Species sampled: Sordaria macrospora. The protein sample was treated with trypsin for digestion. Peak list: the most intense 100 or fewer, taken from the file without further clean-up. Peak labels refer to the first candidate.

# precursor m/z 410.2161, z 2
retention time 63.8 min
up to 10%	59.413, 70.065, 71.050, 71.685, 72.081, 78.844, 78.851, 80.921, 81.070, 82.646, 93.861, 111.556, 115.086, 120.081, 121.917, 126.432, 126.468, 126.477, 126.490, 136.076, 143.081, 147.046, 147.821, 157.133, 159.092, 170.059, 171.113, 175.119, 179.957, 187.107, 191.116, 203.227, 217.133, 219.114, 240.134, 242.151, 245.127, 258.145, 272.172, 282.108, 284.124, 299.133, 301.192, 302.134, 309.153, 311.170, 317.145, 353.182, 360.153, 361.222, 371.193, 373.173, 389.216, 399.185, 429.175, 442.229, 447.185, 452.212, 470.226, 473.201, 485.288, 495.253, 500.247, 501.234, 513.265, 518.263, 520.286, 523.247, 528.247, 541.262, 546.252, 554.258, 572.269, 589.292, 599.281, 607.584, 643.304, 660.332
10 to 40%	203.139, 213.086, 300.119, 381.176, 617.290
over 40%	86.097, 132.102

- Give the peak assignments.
  L/I immonium 86.097
y1 132.102
y2 203.139
internal PDS 300.119
b6 617.290
internal PD 213.086
P immonium 70.065
internal PDS-H2O 282.108
F immonium 120.081
internal PDSVA 470.226
internal PDSV 399.185
b5-H2O 528.247
b3 360.153
internal PDSVAA 541.262
a6 589.292
b5 546.252
internal AA 143.081
b4-H2O 429.175
b4 447.185
b6-H2O 599.281
internal DSV-H2O 284.124
internal SVA 258.145
b2 245.127
V immonium 72.081
internal SVA-H2O 240.134
a2 217.133
internal DSV 302.134
internal SV 187.107
internal DSVA 373.173
internal AA-CO 115.086
internal VAA 242.151
internal VA 171.113

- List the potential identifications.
  1. FPDSVAAL - 0.99

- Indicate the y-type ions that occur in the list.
  y1 and y2.

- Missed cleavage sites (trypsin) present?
  No.